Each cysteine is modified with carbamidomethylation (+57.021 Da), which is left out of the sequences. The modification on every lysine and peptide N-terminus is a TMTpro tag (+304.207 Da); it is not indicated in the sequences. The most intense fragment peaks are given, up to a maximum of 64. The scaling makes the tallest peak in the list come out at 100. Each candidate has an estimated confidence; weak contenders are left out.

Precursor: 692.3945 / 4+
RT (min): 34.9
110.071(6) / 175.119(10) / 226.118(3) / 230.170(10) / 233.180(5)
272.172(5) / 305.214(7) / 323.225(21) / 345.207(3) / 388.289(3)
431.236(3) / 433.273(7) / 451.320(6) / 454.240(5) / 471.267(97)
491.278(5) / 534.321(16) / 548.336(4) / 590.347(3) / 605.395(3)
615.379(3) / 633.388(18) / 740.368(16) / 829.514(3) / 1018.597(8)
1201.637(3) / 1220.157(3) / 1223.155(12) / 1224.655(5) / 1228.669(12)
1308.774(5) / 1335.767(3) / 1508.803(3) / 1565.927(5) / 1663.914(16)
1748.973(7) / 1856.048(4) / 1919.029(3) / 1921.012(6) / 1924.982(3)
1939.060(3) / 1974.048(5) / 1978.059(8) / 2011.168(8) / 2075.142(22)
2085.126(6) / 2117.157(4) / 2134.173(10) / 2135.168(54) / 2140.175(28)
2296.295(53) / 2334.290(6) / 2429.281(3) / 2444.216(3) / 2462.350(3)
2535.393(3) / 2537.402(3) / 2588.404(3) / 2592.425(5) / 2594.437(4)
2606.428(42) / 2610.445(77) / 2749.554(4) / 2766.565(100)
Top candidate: QTVPVEQDKDKDPQAR
Confidence in the match: secure, 99%
Not ruled out: -
Modifications: only the fixed ones; Formula: C101[13C]21H203N27[15N]6O38; Matched intensity: 48%; Cleavages seen: 8 of 15; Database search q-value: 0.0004; Protein match: Neuronal PAS domain-containing protein 1 (Npas1, A6J8B4); Location: 449-464; Measured neutral mass: 2765.549 Da; Residues the ladder does not order: P4-V5, E6-D8, K9-D10, K11-D12, P13-A15
Fragment matches: [(175.12, "y1"), (471.27, "y4"), (1018.60, "y6"), (1565.93, "y8"), (2134.17, "y13"), (2334.29, "y15"), (433.27, "b1"), (534.32, "b2"), (633.39, "b3"), (829.51, "b5"), (1201.64, "b8"), (1748.97, "b10"), (2296.30, "b12"), (2592.43, "b15"), (454.24, "y4-NH3"), (1663.91, "y9-NH3"), (1921.01, "y11-NH3"), (2117.16, "y13-NH3"), (615.38, "b3-H2O"), (605.40, "a3"), (2766.57, "prec"), (305.21, "whole tag")]

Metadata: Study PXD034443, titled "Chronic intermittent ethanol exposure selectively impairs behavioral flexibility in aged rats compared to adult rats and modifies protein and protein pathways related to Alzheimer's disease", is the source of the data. The sample was obtained from Rattus norvegicus. Sample details: material: hippocampus; time: young adult (8 weeks old at start); tmt mix: ethanol gavage and water gavage rats; fraction: 23. Proteolysis: trypsin. The mass spectrometer used for acquisition was Q Exactive HF.